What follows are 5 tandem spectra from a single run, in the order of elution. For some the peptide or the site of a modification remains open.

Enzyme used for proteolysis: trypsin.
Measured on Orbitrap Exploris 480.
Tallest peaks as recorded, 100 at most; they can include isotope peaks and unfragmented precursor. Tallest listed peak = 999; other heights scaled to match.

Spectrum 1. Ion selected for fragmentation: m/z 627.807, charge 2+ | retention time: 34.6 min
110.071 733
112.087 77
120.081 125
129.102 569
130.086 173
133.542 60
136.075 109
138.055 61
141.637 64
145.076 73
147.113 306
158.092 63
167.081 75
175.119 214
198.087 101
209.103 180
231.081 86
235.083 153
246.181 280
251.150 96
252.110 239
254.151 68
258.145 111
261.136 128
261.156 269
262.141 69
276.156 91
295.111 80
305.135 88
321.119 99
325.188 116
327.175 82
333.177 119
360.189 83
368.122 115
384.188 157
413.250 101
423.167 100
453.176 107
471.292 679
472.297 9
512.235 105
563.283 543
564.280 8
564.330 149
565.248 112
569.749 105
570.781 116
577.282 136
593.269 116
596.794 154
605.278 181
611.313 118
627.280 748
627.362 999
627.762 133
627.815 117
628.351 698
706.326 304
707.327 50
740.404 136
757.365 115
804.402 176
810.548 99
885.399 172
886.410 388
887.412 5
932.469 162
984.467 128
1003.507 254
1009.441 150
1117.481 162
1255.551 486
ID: NHANQISEDVK 0.95
Theoretical neutral mass: 1253.6000 Da | Bond coverage: 7 of 10
Peak annotations: 110.071 immonium H, 129.102 y1-H2O, 147.113 y1, 246.181 y2, 1003.507 y9, 252.110 b2, 130.086 y1-NH3, 932.469 y8, 235.083 b2-NH3, 1009.441 b9, 577.282 y5, 570.781 y10++, 565.248 b5, 305.135 b3-H2O

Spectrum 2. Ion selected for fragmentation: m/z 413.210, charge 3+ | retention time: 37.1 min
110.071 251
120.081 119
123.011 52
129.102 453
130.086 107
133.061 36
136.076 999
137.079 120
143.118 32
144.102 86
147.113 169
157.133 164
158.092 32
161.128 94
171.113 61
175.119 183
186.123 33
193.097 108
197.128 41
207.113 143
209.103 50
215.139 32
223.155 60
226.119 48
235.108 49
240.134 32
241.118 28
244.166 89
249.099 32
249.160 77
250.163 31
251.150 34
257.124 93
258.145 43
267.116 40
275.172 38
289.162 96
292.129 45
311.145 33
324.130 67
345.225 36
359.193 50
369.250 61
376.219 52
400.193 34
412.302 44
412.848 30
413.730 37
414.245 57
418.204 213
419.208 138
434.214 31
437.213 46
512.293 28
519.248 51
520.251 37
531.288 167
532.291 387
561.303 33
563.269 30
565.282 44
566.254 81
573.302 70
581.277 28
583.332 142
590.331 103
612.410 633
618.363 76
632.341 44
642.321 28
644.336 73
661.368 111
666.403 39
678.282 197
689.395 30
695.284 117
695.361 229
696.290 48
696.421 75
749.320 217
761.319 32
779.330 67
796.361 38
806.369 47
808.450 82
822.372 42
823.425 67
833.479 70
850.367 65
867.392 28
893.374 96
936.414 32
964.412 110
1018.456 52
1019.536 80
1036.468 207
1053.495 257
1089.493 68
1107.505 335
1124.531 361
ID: ISTQGGYLENR 0.90
Theoretical neutral mass: 1236.6099 Da | Bond coverage: 5 of 10
Peak annotations: 136.076 immonium Y, 1124.531 y10, 1107.505 y10-NH3, 418.204 y3, 175.119 y1, 531.288 y4, 137.079 immonium Y M+1, 289.162 y2, 400.193 y3-H2O, 158.092 y1-NH3

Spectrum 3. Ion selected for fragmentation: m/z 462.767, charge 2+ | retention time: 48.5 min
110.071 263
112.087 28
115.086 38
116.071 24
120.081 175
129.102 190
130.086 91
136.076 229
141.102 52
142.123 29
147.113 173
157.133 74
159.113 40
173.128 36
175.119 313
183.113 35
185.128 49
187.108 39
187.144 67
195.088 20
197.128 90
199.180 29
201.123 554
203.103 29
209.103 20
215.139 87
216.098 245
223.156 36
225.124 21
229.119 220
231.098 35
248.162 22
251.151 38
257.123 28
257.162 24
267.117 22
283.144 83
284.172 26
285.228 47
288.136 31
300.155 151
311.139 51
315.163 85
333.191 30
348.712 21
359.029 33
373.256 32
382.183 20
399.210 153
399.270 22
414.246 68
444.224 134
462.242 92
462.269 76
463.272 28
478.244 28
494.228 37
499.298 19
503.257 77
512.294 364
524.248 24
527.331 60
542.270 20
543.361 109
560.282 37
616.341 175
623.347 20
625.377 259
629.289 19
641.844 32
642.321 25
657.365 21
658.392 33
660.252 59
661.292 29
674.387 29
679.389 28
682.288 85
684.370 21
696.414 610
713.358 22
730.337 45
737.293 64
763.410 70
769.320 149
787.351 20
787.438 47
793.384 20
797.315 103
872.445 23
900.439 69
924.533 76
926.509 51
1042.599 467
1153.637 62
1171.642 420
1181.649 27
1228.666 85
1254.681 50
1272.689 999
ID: DIAIISHR 0.75 / something else 0.25
Peak annotations: 696.414 y6, 201.123 a2, 512.294 y4, 175.119 y1, 110.071 immonium H, 625.377 y5, 229.119 b2, 399.210 y3, 300.155 b3, 112.087 immonium R-NH3, 679.389 y6-NH3, 348.712 y6++, 382.183 y3-NH3

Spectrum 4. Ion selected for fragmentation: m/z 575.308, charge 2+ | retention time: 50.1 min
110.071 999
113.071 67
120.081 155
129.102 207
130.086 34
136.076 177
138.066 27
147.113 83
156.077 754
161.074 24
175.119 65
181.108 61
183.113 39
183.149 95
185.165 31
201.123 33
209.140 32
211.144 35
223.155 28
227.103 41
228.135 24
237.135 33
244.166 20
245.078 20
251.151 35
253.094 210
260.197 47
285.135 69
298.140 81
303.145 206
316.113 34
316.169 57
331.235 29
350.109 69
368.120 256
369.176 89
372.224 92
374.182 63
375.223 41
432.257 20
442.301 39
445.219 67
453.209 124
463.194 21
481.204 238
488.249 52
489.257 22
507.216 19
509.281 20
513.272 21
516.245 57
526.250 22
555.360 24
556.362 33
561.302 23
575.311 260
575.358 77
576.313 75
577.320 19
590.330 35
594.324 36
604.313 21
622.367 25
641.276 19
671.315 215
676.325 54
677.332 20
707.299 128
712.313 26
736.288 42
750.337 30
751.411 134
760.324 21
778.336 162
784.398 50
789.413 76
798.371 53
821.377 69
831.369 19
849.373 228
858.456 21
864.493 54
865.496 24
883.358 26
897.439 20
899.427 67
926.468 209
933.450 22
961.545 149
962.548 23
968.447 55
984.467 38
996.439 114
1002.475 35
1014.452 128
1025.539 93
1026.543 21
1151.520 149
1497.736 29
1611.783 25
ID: GMPIELHPGAK 0.95
Theoretical neutral mass: 1148.6012 Da | Bond coverage: 7 of 10
Peak annotations: 110.071 immonium H, 575.311 precursor++, 129.102 y1-H2O, 961.545 y9, 751.411 y7, 372.224 y4, 147.113 y1, 864.493 y8, 590.330 internal PIELH, 130.086 y1-NH3, 201.123 y2-NH3, 622.367 y6, 161.074 a2, 865.496 y8 M+1, 962.548 y9 M+1, 509.281 y5
Probably co-isolated: LNENDIVHLDEERK (3+, m/z 575.29): 228.135 b2, 432.257 y3, 561.302 y4, 676.325 y5, 789.413 y6, 926.468 y7, 1025.539 y8

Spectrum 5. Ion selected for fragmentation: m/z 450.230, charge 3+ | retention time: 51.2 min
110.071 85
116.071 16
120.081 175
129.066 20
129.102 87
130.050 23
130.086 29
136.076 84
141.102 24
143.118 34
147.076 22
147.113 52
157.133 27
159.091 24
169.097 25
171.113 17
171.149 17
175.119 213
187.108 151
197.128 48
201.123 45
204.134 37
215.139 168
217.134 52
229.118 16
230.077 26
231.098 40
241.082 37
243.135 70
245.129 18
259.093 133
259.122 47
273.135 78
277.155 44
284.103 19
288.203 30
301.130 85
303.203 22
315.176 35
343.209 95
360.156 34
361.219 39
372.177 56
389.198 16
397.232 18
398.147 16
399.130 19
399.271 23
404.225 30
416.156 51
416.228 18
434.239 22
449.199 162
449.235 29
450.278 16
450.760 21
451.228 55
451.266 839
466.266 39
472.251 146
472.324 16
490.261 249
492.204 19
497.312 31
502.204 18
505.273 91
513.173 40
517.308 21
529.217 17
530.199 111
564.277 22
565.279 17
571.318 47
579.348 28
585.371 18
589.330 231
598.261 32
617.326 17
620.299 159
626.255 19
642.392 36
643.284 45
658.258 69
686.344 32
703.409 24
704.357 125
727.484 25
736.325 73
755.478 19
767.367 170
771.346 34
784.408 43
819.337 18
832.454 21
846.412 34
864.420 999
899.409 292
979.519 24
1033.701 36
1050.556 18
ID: IEEIPFDSDRK 0.95
Theoretical neutral mass: 1347.6670 Da | Bond coverage: 7 of 10
Peak annotations: 864.420 y7, 120.081 immonium F, 767.367 y6, 215.139 a2, 620.299 y5, 505.273 y4, 129.102 y1-H2O, 243.135 b2, 372.177 b3, 147.113 y1, 360.156 internal PFD, 846.412 y7-H2O, 130.086 y1-NH3